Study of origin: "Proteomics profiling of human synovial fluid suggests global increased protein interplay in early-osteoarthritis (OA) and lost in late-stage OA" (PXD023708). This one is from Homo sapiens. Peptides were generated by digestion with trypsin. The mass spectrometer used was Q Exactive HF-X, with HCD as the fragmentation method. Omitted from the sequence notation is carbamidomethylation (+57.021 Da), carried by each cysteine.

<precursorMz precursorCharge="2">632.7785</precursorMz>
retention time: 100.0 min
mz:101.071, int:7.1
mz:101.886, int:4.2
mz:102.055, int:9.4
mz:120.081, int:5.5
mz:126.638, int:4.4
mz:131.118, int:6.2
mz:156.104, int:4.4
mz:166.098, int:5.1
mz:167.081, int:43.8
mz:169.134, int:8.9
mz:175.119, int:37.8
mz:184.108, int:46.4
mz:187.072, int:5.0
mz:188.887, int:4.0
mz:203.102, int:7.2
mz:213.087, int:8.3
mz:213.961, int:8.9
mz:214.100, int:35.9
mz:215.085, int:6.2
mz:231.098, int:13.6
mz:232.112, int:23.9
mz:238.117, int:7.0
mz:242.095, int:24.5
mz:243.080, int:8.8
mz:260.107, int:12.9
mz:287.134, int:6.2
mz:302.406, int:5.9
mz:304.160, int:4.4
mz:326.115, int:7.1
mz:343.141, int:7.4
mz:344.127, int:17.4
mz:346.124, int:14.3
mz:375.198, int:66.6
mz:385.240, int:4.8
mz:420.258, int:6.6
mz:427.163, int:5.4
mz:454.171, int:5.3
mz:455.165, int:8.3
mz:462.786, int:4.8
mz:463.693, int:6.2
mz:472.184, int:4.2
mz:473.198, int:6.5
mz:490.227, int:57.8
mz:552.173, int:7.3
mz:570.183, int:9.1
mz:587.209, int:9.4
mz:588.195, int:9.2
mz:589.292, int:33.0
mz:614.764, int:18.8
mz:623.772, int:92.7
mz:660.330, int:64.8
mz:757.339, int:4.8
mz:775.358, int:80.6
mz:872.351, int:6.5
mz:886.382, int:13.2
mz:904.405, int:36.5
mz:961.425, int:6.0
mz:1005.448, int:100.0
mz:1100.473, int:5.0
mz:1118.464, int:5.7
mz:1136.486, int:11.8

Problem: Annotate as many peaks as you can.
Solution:
| m/z | ion |
|---|---|
| 175.119 | y1 |
| 304.160 | y2 |
| 375.198 | y3 |
| 490.227 | y4 |
| 589.292 | y5 |
| 660.330 | y6 |
| 775.358 | y7 |
| 904.405 | y8 |
| 1005.448 | y9 |
| 1136.486 | y10 |
| 260.107 | b2 |
| 287.134 | y2-NH3 |
| 473.198 | y4-NH3 |
| 757.339 | y7-H2O |
| 886.382 | y8-H2O |
| 242.095 | b2-H2O |
| 243.080 | b2-NH3 |
| 343.141 | b3-H2O |
| 344.127 | b3-NH3 |
| 472.184 | b4-H2O |
| 587.209 | b5-H2O |
| 588.195 | b5-NH3 |
| 872.351 | b8-H2O |
| 101.071 | a1 |
| 232.112 | a2 |
| 623.772 | precursor-H2O++ |
| 187.072 | int DA |
| 203.102 | int TE-CO |
| 213.087 | int TE-H2O |
| 231.098 | int TE |
| 346.124 | int TED |
| 102.055 | imm(E) |

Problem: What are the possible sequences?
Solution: QMTEDAVDAER
Estimated probability: 99%

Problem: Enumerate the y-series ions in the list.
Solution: y1, y2, y3, y4, y5, y6, y7, y8, y9 and y10.

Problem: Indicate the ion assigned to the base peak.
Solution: Ion: y9. m/z: 1005.448. Corresponds to the last 9 residues (TEDAVDAER), charge 1+.

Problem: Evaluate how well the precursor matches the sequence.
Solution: The mass error is +1.8 ppm, as the calculated m/z is 632.7773.

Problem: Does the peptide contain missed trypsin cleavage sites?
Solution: No site was missed.